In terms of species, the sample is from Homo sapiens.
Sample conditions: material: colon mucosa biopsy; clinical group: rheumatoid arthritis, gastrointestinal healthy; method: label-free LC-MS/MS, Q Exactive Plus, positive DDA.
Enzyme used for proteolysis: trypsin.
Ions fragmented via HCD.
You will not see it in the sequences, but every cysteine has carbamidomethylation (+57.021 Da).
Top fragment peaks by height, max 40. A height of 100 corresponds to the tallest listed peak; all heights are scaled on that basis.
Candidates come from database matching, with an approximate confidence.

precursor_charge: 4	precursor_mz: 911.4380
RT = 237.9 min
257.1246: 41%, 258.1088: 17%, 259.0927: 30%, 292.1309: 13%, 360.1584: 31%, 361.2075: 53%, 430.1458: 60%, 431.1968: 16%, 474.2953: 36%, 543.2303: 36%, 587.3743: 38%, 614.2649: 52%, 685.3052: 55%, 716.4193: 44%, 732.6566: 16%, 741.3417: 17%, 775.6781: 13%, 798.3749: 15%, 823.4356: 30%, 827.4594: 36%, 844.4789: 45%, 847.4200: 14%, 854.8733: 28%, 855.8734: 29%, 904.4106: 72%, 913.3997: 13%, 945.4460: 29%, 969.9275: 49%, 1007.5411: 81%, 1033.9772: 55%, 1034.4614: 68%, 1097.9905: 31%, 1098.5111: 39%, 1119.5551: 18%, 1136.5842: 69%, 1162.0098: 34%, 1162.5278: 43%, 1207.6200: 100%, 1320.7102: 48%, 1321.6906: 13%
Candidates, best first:
* MLDAKEQEMTEMRDVMQQQLAEYQELLDVK (99%)
Modified residues: none
Matched intensity: 62%
Backbone bonds with an ion: 16 of 29
Source protein: Lamin-B2 (LMNB2, Q03252)
Location: 352-381
Taxon: Homo sapiens
Order taken from the database: M1-D3, K5-E8, M9-D14, D28-K30
Fragment annotation: 257.12 = int(QQ), 258.11 = int(EQ), 292.13 = int(YQ), 360.16 = b3, 361.21 = y3, 431.20 = b4, 474.30 = y4, 587.37 = y5, 716.42 = y6, 798.37 = b7-18, 827.46 = y7-17, 844.48 = y7, 854.87 = b14^2, 904.41 = b15^2, 945.45 = b8, 969.93 = b16^2, 1007.54 = y8, 1097.99 = b18^2, 1119.56 = y9-17, 1136.58 = y9, 1162.01 = b19^2, 1207.62 = y10, 1320.71 = y11